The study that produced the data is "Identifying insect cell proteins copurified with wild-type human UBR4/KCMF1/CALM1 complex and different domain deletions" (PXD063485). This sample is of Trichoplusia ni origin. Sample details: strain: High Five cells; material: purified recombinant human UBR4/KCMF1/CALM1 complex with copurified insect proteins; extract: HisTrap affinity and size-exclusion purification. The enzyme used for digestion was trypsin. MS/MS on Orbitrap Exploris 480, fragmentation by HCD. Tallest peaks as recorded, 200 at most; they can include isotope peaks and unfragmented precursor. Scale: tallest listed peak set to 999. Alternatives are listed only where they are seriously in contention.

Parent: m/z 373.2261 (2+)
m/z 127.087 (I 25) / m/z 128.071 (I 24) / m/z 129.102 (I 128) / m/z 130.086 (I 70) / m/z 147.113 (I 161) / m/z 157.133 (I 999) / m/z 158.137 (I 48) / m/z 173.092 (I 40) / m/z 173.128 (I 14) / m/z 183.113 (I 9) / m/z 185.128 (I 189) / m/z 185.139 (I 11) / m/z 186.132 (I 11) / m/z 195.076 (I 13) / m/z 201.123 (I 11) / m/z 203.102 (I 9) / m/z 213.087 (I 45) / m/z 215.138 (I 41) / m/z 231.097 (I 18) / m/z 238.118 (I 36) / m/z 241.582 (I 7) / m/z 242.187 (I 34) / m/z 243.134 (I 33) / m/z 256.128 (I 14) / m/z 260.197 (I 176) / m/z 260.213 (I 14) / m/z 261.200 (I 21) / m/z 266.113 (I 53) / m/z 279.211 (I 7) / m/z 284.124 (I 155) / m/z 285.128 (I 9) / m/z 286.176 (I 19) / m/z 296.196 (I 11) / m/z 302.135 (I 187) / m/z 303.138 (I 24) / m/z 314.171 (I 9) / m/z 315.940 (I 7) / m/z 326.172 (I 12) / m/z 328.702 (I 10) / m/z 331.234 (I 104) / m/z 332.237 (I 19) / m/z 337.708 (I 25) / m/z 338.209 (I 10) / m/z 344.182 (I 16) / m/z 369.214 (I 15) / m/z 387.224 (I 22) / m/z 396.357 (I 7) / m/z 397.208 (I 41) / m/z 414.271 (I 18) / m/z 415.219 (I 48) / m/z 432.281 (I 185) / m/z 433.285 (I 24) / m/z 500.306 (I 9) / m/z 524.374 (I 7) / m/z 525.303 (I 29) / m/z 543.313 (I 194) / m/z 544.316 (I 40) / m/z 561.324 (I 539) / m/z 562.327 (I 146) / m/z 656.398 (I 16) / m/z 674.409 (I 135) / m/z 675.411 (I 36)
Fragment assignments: 129.102 y_1-18 | 130.086 y_1-17 | 147.113 y_1 | 157.133 a_2 | 158.137 a_2+i | 173.092 int. TA | 185.128 b_2 | 186.132 b_2+i | 203.102 int. ET-28 | 213.087 int. ET-18 | 215.138 int. LE-28 | 231.097 int. ET | 242.187 y_2-18 | 243.134 int. LE | 260.197 y_2 | 261.200 y_2+i | 284.124 int. ETA-18 | 285.128 int. ETA-18+i | 286.176 a_3 | 302.135 int. ETA | 303.138 int. ETA+i | 314.171 b_3 | 326.172 int. LET-18 | 328.702 y_6-18^2 | 331.234 y_3 | 332.237 y_3+i | 337.708 y_6^2 | 338.209 y_6^2+i | 344.182 int. LET | 387.224 a_4 | 397.208 b_4-18 | 414.271 y_4-18 | 415.219 b_4 | 432.281 y_4 | 433.285 y_4+i | 543.313 y_5-18 | 544.316 y_5-18+i | 561.324 y_5 | 562.327 y_5+i | 656.398 y_6-18 | 674.409 y_6 | 675.411 y_6+i
Candidates, best first: {"ALETALK": "almost certain"}
Calculated monoisotopic mass: 744.4382 Da; Mass error: -0.7 ppm; Matched intensity: 93%; Cleavages seen: 6 of 6; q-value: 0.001; Source protein: Kinesin-like protein (LOC113504608, A0A7E5WR31); Residues: 881-887; Neutral mass: 744.438 Da; Residues whose order the peaks leave open: none